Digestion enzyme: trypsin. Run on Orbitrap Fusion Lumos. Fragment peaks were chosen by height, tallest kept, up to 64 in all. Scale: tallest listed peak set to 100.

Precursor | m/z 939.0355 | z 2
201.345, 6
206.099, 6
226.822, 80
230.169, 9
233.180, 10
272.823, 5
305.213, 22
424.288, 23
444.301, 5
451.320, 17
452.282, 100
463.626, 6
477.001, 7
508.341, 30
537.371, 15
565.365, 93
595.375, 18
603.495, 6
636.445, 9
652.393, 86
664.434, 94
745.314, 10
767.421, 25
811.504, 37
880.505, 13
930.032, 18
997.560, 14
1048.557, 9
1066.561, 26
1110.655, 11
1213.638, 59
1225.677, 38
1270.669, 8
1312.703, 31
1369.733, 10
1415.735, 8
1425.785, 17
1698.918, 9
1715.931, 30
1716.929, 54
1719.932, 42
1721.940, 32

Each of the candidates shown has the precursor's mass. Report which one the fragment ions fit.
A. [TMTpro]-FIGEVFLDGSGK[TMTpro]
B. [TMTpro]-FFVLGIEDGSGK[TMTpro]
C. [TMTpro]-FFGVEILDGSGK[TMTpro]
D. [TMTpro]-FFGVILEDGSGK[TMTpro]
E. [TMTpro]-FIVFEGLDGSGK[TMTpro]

The answer is E. b and y ions matched: 14 for A, 12 for B, 12 for C, 10 for D and 18 for E.

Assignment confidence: fairly high
Other candidates: [TMTpro]-FLVFEGLDGSGK[TMTpro]: very low
Peak annotations under the best match:
305.213	whole tag
424.288	a1
451.320	y1
452.282	b1
508.341	y2
537.371	a2
565.365	b2
595.375	y3
636.445	a3
652.393	y4
664.434	b3
767.421	y5
811.504	b4
880.505	y6
930.032	precursor-H2O++
997.560	b6
1048.557	y8-H2O
1066.561	y8
1110.655	b7
1213.638	y9
1225.677	b8
1312.703	y10
1369.733	b10
1425.785	y11